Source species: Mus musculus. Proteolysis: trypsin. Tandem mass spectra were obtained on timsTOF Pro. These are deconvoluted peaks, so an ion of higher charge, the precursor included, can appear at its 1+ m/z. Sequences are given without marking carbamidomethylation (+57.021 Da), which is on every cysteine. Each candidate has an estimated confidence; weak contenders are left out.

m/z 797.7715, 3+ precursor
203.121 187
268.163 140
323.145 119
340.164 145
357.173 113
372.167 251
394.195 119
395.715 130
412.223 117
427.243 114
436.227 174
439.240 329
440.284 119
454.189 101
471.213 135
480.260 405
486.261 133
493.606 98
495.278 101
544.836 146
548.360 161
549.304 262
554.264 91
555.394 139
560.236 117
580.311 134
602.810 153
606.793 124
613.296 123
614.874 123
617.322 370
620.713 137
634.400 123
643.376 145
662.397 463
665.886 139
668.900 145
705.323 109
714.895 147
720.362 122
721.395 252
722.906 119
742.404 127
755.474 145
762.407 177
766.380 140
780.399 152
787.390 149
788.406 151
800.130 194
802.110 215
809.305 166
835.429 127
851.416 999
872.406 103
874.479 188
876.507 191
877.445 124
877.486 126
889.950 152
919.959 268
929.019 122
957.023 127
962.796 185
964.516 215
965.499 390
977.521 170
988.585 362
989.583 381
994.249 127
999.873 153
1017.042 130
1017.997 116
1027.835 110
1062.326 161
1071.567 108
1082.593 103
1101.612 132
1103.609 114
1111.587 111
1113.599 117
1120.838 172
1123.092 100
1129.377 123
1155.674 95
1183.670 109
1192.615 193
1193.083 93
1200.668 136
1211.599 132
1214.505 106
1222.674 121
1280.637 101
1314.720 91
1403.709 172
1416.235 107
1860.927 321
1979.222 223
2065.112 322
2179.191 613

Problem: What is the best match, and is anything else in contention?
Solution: {"NVLLLAHNLPDNLLAYHWFK": "99%"}

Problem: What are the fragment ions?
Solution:
ion	m/z
y3	480.260
y4	617.322
y6	851.416
y7	964.516
y11	1403.709
y15 2+	919.959
y17	2065.112
b4	440.284
b9	988.585
b11	1200.668
b12	1314.720
b19 2+	1123.092
b11-NH3	1183.670
internal-AHN	323.145
internal-AYH	372.167
internal-LAHN	436.227
internal-HWF	471.213
b9 iso1	989.583